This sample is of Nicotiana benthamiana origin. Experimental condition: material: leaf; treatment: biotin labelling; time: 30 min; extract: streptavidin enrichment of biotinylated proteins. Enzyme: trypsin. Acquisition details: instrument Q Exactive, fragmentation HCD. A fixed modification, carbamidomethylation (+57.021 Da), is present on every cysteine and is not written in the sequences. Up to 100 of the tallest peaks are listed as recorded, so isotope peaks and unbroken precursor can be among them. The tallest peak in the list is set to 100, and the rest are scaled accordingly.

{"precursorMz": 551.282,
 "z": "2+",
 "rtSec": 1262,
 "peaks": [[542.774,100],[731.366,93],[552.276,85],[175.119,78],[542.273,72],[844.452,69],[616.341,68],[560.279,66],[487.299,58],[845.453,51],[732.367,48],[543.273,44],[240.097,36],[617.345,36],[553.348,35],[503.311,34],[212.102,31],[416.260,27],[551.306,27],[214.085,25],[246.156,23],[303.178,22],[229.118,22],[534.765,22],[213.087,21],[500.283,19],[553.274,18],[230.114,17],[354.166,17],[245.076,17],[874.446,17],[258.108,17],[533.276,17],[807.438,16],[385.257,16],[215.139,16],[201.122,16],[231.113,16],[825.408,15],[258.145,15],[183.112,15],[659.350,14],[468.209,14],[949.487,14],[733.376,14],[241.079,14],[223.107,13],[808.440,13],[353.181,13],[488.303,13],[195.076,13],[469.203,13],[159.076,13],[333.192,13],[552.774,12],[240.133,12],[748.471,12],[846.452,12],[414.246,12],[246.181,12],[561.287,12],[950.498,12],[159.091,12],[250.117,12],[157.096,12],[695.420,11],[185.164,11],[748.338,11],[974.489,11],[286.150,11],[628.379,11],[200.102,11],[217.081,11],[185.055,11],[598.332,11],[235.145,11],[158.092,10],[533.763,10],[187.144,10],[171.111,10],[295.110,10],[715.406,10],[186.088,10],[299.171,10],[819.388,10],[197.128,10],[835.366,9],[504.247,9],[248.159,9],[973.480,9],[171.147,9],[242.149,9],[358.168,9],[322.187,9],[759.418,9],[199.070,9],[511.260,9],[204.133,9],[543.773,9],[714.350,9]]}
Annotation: 175.119 = y1, 303.178 = y2, 416.260 = y3, 487.299 = y4, 616.341 = y5, 731.366 = y6, 844.452 = y7, 258.108 = b2, 158.092 = y1-17, 286.150 = y2-17, 598.332 = y5-18, 240.097 = b2-18, 241.079 = b2-17, 353.181 = b3-18, 354.166 = b3-17, 468.209 = b4-18, 230.114 = a2, 542.273 = precursor-18^2, 201.122 = internal LD-28, 217.081 = internal DE-28, 229.118 = internal LD, 242.149 = internal LQ, 245.076 = internal DE, 488.303 = y4 13C, 617.345 = y5 13C, 732.367 = y6 13C, 733.376 = y6 13C2, 845.453 = y7 13C, 846.452 = y7 13C2
Best match: QELDEALQR
Confidence in the match: high, 99%
Modifications: none | Matched intensity: 42% | Backbone bonds with an ion: 7 of 8 | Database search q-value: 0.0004 | Observed mass: 1100.549 Da | Residues whose order the peaks leave open: Q1-E2